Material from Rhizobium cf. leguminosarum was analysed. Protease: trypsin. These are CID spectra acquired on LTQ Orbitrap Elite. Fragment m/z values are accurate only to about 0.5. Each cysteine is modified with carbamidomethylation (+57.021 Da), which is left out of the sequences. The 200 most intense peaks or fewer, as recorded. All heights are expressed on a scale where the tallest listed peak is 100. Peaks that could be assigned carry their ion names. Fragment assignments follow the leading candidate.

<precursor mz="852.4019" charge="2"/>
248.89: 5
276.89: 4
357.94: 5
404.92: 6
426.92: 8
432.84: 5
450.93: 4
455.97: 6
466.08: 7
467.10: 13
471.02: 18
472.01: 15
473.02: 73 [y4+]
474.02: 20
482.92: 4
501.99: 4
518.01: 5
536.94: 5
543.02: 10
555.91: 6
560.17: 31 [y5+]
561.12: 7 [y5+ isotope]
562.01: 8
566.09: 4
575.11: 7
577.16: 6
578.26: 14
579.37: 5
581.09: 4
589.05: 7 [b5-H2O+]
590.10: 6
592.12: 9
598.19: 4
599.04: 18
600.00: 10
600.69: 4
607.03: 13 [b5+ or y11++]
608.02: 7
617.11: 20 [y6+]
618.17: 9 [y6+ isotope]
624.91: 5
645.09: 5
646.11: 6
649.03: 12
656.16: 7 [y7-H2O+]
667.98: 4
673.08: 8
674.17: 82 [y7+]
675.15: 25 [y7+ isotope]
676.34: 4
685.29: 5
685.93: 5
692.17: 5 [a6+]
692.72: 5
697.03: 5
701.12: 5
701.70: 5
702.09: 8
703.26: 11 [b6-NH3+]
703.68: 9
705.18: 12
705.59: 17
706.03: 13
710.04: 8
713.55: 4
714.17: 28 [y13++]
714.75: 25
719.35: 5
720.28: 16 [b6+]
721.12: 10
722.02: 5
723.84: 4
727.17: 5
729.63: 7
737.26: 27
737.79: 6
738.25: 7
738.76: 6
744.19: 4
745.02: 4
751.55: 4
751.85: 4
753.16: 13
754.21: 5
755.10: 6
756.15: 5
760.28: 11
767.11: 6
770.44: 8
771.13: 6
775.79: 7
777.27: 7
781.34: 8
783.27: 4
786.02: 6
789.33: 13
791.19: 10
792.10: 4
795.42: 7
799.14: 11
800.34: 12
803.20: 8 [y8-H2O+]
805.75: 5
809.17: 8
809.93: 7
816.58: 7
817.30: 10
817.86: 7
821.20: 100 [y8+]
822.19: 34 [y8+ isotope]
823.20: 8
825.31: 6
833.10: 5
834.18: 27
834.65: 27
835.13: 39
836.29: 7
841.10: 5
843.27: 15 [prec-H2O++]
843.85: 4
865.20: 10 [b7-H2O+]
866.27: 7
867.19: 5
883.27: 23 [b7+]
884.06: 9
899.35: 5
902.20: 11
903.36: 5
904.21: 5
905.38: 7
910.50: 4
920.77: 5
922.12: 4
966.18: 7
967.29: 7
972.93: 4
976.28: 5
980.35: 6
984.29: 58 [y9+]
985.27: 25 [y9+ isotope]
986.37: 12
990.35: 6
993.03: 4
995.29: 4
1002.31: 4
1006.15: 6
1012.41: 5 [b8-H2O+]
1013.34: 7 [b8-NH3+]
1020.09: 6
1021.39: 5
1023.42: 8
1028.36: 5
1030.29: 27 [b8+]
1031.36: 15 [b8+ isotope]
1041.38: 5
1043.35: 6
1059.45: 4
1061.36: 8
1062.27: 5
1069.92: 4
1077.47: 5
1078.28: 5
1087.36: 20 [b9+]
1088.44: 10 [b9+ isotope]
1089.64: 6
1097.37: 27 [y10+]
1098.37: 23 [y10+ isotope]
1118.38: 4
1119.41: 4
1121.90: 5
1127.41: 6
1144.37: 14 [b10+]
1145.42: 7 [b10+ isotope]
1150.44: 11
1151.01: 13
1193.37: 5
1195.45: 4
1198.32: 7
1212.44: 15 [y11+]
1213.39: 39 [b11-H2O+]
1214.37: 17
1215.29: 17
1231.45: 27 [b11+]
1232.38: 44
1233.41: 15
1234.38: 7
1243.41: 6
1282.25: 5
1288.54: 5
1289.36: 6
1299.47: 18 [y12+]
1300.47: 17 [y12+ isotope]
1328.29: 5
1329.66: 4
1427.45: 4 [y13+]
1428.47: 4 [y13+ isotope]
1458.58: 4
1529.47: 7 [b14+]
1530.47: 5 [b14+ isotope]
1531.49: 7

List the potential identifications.
YLQSDLYFGGSPSNR
Confidence: almost certain